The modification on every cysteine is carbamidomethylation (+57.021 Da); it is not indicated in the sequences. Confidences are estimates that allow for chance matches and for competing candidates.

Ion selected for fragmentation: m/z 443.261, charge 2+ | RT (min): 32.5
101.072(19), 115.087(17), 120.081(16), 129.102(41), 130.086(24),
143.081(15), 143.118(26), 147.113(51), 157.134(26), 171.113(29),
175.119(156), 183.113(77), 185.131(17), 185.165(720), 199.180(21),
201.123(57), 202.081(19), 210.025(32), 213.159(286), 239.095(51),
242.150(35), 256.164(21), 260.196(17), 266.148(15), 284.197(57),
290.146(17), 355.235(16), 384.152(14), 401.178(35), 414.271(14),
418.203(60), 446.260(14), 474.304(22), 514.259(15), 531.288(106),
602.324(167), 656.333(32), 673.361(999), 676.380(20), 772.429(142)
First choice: IVAAIQDR, almost certain
PTMs: none | Explained intensity: 85% | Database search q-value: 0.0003 | Species: Marchantia polymorpha | Neutral mass: 884.507 Da | Order taken from the database: none
Explained peaks:
101.072(19) = Imm-Q, 115.087(17) = internal-AA-CO, 120.081(16) = none, 129.102(41) = none, 130.086(24) = none,
143.081(15) = internal-AA, 143.118(26) = internal-VA-CO, 147.113(51) = none, 157.134(26) = none, 171.113(29) = internal-VA,
175.119(156) = y1, 183.113(77) = none, 185.131(17) = none, 185.165(720) = a2, 199.180(21) = none,
201.123(57) = none, 202.081(19) = none, 210.025(32) = none, 213.159(286) = b2, 239.095(51) = none,
242.150(35) = internal-IQ, 256.164(21) = internal-AAI, 260.196(17) = none, 266.148(15) = y4 2+, 284.197(57) = b3,
290.146(17) = y2, 355.235(16) = b4, 384.152(14) = none, 401.178(35) = y3-NH3, 414.271(14) = none,
418.203(60) = y3, 446.260(14) = none, 474.304(22) = none, 514.259(15) = y4-NH3, 531.288(106) = y4,
602.324(167) = y5, 656.333(32) = y6-NH3, 673.361(999) = y6, 676.380(20) = none, 772.429(142) = y7

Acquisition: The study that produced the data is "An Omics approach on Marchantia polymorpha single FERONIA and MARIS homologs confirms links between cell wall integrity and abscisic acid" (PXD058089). Sample organism: Marchantia polymorpha. Sample conditions: run type: fraction series; material: thallus with rhizoids; pooled conditions: Tak-1, Tak-2, Mpfer-1, Mpmri-1; extract: strong cation exchange fractionation; fraction: SCX fraction 5. The digesting enzyme was trypsin. MS/MS on Q Exactive Plus, fragmentation by HCD.